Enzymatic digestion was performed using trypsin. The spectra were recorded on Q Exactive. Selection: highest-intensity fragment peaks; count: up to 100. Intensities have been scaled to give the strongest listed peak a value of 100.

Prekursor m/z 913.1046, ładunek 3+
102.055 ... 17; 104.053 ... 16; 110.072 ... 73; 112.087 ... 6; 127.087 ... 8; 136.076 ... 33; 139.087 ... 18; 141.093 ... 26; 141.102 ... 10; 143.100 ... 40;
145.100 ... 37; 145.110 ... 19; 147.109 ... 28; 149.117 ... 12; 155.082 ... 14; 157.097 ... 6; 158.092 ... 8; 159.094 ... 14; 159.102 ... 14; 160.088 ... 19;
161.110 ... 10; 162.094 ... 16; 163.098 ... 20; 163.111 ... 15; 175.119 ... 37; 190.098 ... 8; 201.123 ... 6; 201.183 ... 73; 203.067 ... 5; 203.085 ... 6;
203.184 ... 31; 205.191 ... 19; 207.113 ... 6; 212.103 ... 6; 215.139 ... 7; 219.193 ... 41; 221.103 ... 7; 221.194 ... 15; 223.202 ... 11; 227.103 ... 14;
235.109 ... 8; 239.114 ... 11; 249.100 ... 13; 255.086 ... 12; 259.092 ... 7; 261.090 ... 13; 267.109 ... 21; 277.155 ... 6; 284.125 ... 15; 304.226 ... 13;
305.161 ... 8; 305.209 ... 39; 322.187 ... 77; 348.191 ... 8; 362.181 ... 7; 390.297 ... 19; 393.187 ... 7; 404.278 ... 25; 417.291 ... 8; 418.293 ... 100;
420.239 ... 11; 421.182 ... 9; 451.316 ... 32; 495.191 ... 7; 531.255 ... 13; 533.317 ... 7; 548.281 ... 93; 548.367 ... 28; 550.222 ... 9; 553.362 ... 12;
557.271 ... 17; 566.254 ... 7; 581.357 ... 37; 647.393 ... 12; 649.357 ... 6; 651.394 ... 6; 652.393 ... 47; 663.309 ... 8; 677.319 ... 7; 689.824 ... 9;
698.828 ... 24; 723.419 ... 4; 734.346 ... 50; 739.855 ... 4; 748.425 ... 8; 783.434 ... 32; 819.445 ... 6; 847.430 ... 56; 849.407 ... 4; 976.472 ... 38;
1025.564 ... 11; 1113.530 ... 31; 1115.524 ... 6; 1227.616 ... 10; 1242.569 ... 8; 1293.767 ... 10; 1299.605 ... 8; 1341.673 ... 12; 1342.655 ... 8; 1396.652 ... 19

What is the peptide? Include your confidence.
* [+304.2054]-IYAMEISDNPGEHELGEPEFR: 0.99

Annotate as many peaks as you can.
immonium E 102.055; immonium M 104.053; immonium H 110.072; immonium R-NH3 112.087; internal-PG-CO 127.087; immonium Y 136.076; internal-PG 155.082; y_1-NH3 158.092; y_1 175.119; internal-IS 201.123; internal-SD 203.067; internal-AM 203.085; internal-YA-CO 207.113; internal-NP 212.103; internal-EP 227.103; internal-YA 235.109; internal-EH-CO 239.114; internal-EH-H2O 249.100; internal-ME 261.090; internal-EH 267.109; internal-PGE 284.125; y_2-NH3 305.161; y_2 322.187; a_1 390.297; b_1 418.293; internal-PGEH 421.182; internal-YAME 495.191; y_4-NH3 531.255; y_4 548.281; internal-PGEHE 550.222; a_2 553.362; y_9^2 557.271; b_2 581.357; b_3 652.393; internal-PGEHEL 663.309; y_5 677.319; y_12-H2O^2 689.824; y_12^2 698.828; y_6 734.346; b_4 783.434; y_7 847.430; y_8 976.472; b_6 1025.564; y_9 1113.530; b_8 1227.616; y_10 1242.569; y_11 1299.605; b_9 1341.673; y_12 1396.652